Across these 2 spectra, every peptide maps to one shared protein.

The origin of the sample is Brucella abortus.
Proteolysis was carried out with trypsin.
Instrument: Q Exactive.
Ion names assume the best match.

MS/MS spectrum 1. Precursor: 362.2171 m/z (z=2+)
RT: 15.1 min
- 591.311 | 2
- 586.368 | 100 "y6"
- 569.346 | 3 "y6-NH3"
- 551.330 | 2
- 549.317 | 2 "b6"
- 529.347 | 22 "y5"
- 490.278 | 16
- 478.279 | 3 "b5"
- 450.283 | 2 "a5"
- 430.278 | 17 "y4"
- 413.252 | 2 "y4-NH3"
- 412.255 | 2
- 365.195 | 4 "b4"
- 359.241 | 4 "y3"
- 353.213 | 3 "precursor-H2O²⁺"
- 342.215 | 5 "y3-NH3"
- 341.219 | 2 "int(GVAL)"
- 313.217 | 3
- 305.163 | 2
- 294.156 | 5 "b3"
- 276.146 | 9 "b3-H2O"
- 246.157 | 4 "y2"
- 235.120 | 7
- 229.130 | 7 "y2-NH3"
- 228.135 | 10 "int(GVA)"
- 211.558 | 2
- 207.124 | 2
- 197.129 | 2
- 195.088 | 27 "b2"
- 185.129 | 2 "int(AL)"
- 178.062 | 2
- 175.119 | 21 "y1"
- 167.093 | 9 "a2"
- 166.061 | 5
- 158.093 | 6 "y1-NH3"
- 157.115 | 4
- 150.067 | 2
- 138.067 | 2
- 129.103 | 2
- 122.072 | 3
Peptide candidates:
  HGVALAR, 99%

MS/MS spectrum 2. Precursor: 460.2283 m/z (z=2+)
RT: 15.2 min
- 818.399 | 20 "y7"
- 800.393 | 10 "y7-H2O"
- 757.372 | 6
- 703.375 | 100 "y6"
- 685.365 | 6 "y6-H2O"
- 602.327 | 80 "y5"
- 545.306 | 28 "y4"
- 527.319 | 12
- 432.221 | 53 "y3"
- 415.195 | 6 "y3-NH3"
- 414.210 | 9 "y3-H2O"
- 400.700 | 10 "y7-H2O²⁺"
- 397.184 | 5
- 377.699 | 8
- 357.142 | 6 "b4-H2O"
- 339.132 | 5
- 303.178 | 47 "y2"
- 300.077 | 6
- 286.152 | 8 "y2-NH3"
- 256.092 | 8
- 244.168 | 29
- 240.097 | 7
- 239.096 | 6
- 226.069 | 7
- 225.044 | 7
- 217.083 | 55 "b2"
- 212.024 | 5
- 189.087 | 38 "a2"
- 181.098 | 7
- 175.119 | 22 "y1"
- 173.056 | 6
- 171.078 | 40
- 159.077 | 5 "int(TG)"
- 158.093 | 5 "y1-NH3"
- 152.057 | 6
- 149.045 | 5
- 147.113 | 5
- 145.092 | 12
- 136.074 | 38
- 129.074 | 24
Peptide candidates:
  TDTGIEQR, 99%

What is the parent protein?
Homoserine dehydrogenase (hom, Q57CM2).

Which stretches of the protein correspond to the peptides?
HGVALAR (113-119), TDTGIEQR (257-264).

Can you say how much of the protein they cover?
The covered part amounts to 15 of 439 residues (3%).